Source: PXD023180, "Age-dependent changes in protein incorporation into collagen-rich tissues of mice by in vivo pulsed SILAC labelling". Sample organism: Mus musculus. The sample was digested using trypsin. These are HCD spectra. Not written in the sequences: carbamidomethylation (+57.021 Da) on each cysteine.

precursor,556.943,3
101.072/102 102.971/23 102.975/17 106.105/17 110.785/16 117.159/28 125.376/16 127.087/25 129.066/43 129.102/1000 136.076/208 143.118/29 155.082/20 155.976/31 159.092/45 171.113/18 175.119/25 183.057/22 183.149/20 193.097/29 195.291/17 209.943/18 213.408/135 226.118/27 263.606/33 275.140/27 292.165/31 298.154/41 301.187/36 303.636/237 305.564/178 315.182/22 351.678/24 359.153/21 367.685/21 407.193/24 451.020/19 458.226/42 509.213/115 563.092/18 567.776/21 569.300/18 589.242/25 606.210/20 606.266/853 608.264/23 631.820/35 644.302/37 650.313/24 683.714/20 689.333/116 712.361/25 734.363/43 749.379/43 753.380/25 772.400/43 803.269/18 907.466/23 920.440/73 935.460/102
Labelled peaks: y1 +R = 175.12, y4 +SSC = 509.21, y5 +P = 606.27, y5²⁺ = 303.64, y6 +K = 734.36, y6²⁺ = 367.69, y7 +W = 920.44, y9²⁺ +DV = 567.78, y10²⁺ +K = 631.82, y11²⁺ +D = 689.33, y12²⁺ +K = 753.38, b2 +YK = 292.17, b3 +D = 407.19, b5 +KD = 650.31, b6 +V = 749.38, b7 +W = 935.46, y5-NH3 = 589.24, b2-NH3 = 275.14, a7 = 907.47, int(WK) = 315.18, int(DKD) = 359.15, int(DKDV) = 458.23, immonium Y = 136.08, immonium W = 159.09
Leading candidate: YKDKDVWKPSSCR, probability 99%
Monoisotopic mass: 1667.8090 Da
Explained intensity: 50%
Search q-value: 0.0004
Protein: Collagen alpha-1(II) chain (Col2a1, P28481)
Precursor neutral mass: 1667.807 Da
Order taken from the database: S10-C12